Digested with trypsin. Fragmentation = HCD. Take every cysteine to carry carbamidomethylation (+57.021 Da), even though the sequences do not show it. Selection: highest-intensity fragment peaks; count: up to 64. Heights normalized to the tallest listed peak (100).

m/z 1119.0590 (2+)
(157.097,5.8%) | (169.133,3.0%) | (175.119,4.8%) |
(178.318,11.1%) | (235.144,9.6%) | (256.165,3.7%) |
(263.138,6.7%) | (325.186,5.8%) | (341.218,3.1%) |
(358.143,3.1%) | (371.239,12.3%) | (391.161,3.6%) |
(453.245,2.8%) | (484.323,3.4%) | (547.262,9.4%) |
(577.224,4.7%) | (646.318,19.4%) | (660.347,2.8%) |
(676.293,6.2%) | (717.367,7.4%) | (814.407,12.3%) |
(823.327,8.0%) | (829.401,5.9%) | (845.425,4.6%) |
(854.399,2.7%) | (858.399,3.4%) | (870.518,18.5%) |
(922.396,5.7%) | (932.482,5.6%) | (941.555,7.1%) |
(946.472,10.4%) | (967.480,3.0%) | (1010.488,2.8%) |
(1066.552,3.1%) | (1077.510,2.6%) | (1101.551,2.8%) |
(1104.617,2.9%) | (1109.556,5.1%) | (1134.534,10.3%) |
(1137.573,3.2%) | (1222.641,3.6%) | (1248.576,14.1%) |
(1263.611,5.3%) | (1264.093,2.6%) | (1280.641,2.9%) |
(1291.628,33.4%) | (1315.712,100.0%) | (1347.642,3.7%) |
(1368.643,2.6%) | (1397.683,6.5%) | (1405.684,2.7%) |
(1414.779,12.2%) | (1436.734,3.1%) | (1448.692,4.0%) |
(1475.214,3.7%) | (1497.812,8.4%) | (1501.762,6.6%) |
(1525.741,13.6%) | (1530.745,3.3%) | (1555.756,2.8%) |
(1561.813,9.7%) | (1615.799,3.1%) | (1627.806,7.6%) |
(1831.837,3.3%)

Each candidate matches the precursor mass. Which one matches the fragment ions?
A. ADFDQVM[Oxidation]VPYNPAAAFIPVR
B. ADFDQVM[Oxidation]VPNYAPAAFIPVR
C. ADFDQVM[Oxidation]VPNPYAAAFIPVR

Best fit: B
The matched b and y ions number 11 for A, 13 for B and 11 for C.

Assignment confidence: 0.99
Assigned peaks: {"175.119": "y1", "371.239": "y3", "391.161": "internal FDQ", "484.323": "y4", "577.224": "b5", "676.293": "b6", "823.327": "b7", "858.399": "b8-CH4SO", "870.518": "y8", "922.396": "b8", "941.555": "y9", "1104.617": "y10", "1315.712": "y12", "1414.779": "y13", "1497.812": "y14-CH4SO", "1561.813": "y14"}